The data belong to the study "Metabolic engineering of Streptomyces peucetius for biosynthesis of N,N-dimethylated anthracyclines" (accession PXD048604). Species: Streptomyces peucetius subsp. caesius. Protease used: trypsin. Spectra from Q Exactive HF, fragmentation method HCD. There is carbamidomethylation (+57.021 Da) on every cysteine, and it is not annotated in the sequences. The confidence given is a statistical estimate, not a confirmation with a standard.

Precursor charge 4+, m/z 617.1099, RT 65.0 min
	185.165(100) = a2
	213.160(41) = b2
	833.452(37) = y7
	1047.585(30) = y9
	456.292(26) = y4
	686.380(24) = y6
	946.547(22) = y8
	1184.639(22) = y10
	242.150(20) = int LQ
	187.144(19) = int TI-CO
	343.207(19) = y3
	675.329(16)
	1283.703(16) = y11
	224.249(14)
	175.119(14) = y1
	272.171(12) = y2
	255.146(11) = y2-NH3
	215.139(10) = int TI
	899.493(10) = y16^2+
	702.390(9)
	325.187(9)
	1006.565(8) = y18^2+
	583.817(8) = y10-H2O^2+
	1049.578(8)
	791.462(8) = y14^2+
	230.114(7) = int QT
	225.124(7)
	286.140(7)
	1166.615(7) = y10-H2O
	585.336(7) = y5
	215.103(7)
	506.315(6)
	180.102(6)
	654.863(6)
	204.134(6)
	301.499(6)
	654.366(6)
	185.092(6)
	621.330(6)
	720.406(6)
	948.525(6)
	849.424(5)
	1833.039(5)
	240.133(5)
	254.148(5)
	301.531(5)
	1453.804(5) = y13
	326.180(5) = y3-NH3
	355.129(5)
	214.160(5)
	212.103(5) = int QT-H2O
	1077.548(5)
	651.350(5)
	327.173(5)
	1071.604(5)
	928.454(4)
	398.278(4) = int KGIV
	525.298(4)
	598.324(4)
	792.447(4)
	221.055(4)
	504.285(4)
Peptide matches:
1. LVLQTITDKGIVHTLFTEIAPR (99%)
Modified residues: none
Formula: C113H189N29O32
Precursor error: +2.1 ppm
Explained intensity: 70%
Bond coverage: 16 of 21
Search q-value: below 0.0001
Protein match: Large ribosomal subunit protein bL17 (rplQ, A0ABY6IA28)
Protein's organism: Streptomyces peucetius
Precursor neutral mass: 2464.410 Da
Order not shown by the fragments: L1-V2, L3-Q4, T5-I6, T7-D8, G10-I11